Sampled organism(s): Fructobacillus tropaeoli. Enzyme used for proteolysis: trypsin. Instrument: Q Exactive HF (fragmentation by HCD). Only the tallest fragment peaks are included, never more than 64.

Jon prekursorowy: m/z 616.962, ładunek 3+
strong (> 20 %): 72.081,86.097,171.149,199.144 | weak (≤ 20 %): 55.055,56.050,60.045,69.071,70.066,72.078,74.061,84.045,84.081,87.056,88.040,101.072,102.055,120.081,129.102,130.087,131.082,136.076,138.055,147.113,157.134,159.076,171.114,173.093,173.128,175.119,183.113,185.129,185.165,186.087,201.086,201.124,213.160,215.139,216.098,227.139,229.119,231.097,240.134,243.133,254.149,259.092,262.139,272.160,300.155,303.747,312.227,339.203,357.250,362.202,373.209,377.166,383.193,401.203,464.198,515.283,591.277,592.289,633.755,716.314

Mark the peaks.
60.05 is imm. S | 72.08 is imm. V | 74.06 is y1++ | 84.05 is imm. E-H2O | 84.08 is imm. K-NH3 | 86.10 is imm. L/I | 88.04 is imm. D | 102.06 is imm. E | 129.10 is y1-H2O+ | 130.09 is y1-NH3+ | 131.08 is internal-SA-CO | 147.11 is y1+ | 157.13 is internal-AI-CO | 159.08 is internal-SA | 171.15 is a2+ | 173.13 is internal-IS-CO | 183.11 is internal-IS-H2O | 185.13 is internal-AI | 185.17 is internal-VI-CO | 199.14 is b2+ | 201.12 is internal-IS | 213.16 is internal-VI | 215.14 is internal-IE-CO | 231.10 is internal-EE-CO | 243.13 is internal-IE | 254.15 is internal-ISA-H2O | 259.09 is internal-EE | 262.14 is y2+ | 272.16 is internal-ISA | 312.23 is b3+ | 377.17 is y3+ | 401.20 is internal-SAIE | 464.20 is y4+ | 592.29 is y5+ | 633.76 is y11++

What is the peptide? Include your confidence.
VVISAIEEDDDAKSDDK
Chance of being right: 99%

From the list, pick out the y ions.
y1, y2, y3, y4, y5 and y11.

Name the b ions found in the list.
b2 and b3.

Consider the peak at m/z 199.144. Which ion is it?
At m/z 199.144 the ion is b2+, which denotes the first 2 residues (VV), charge 1+.

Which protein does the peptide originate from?
ATP-binding subunit ClpA (ClpA) (FTRO_0080070, A0A3F3H4L1), residues 701 to 717.